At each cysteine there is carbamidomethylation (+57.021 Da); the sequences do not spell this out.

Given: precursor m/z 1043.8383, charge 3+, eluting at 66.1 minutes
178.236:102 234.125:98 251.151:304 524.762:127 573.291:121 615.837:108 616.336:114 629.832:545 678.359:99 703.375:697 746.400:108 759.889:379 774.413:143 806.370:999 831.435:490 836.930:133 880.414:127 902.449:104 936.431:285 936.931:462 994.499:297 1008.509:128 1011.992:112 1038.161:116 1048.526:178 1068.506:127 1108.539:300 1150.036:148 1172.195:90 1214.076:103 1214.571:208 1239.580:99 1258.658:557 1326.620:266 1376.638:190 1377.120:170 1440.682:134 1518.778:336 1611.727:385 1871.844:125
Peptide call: IHKPHFCQPLPYPGMSMNYGAP[Oxidation]GLASSR
P(correct): 99%
Runners-up: -
Mods: oxidation on P22 | Molecular formula: C139H209N39O38S3 | Calculated mass: 3128.4783 Da | Share of listed intensity explained: 85%
Fragment matches:
251.151 b2
524.762 b8^2
573.291 b9^2
629.832 b10^2
678.359 b11^2
703.375 y7
759.889 b12^2
774.413 y8
806.370 y16^2
831.435 y9
836.930 b14^2
902.449 b15^2
936.431 y18^2
936.931 y18^2 13C
994.499 y10
1038.161 prec-NH3^3
1048.526 b8
1068.506 b18^2
1108.539 y11
1150.036 b19^2
1214.076 b21^2
1214.571 b21^2 13C
1239.580 y12
1258.658 b10
1326.620 y13
1518.778 b12
1611.727 y16
1871.844 y18

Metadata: Proteolysis was carried out with trypsin. Acquisition details: instrument Orbitrap Fusion Lumos, fragmentation HCD.